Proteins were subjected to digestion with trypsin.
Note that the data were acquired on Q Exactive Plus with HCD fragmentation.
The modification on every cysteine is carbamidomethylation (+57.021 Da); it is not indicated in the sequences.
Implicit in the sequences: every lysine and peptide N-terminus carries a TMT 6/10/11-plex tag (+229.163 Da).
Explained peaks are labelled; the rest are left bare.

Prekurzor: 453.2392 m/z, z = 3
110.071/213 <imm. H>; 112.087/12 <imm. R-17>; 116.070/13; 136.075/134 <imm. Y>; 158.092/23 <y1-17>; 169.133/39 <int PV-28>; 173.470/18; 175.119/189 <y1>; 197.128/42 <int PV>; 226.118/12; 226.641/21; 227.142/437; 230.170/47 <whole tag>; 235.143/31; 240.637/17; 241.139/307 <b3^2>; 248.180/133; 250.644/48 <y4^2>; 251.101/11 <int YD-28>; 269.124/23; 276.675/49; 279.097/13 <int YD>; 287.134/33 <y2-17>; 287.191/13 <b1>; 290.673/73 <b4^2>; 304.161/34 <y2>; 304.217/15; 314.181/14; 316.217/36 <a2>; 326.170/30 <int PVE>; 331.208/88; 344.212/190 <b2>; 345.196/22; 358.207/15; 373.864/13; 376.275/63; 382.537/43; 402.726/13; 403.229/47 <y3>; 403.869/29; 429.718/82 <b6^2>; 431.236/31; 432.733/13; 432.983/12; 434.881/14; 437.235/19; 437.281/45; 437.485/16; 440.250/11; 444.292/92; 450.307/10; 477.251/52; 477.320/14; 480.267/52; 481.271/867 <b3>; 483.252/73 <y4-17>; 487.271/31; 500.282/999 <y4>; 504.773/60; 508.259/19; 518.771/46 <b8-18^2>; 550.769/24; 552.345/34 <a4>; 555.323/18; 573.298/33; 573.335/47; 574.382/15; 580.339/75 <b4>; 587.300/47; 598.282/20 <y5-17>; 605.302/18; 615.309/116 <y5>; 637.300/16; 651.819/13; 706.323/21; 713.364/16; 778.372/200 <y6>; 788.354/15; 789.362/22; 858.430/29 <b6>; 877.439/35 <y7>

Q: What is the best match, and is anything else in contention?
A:
1. GGHVYDPVER 0.99

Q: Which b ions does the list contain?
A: b1, b2, b3, b4 and b6.

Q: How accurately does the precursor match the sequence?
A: Using the theoretical m/z of 453.2402, one obtains an error of -2.3 ppm.

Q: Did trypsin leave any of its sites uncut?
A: None were missed.

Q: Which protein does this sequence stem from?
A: Uncharacterized protein (CTHT_0051550, G0SDF0, Chaetomium thermophilum), residues 265 to 274.